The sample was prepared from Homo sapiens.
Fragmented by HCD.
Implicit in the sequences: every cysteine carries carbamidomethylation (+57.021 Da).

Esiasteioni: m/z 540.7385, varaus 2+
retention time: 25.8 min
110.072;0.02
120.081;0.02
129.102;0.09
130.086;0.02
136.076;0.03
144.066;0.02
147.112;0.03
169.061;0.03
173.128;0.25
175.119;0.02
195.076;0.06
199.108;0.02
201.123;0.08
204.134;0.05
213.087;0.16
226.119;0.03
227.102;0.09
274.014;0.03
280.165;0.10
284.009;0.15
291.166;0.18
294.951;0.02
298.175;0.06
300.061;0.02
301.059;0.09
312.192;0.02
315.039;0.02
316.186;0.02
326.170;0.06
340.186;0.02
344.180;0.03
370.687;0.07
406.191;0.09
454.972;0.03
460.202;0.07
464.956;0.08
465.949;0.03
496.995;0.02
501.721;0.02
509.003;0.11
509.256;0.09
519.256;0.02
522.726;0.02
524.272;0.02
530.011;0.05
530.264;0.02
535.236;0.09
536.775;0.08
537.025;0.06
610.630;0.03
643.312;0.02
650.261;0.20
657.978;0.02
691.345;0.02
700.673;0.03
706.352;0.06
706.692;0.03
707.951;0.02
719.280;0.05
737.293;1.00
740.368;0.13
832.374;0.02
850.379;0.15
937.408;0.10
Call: [Acetyl]-TSLSDEDSGK
Confidence in the match: 99%
Theoretical neutral mass: 1079.4619 Da
Protein match: Zinc finger protein SNAI1 (SNAI1, O95863)
Taxon: Homo sapiens
Precursor neutral mass: 1079.462 Da
Residues the ladder does not order: none
Ion assignments:
y1-H2O 129.10
y1-NH3 130.09
b1 144.07
y1 147.11
internal-SL-CO 173.13
internal-SL 201.12
y2 204.13
b2-H2O 213.09
y3 291.17
a3 316.19
b3-H2O 326.17
b3 344.18
y4 406.19
y9-H2O²⁺ 460.20
y5 535.24
y6 650.26
y7-H2O 719.28
y7 737.29
y8-H2O 832.37
y8 850.38
y9 937.41